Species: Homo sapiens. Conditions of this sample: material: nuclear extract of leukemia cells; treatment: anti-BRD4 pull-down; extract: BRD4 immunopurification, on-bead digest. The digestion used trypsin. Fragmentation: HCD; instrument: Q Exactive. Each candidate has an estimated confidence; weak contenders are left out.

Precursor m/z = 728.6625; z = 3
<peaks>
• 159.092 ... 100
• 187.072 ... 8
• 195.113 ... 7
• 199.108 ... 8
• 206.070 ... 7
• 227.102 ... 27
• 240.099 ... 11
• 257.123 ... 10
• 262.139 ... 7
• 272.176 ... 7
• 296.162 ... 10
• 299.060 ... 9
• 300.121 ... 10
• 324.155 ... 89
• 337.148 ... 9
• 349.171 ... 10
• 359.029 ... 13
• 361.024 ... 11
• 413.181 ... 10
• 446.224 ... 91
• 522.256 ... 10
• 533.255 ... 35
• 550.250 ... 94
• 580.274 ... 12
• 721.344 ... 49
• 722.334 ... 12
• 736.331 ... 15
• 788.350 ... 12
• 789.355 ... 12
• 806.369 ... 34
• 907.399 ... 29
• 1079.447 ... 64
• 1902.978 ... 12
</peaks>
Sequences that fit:
1. QQPPEPEWIGDGESTSPSDK (high, 99%)
Mods: none | Formula: C93H138N24O37 | Backbone bonds with an ion: 9 of 19 | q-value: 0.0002 | Source protein: ATP-binding cassette sub-family F member 1 (ABCF1, Q8NE71) | Residues: 7-26 | Taxon: Homo sapiens | Order not fixed by the main ion series: P3-E5, P6-E7, W8-I9, G10-D11, G12-T15, D19-K20
Fragment annotation:
262.139: y2
349.171: y3
446.224: y4
533.255: y5
907.399: y9
1079.447: y11
257.123: b2
580.274: b5
806.369: b7
240.099: b2-NH3
337.148: b3-NH3
788.350: b7-H2O
187.072: int GE
195.113: int PP
199.108: int PE-CO
227.102: int PE
300.121: int PSD
324.155: int PPE
413.181: int PEW
550.250: int PPEPE
736.331: int PPEPEW
159.092: imm W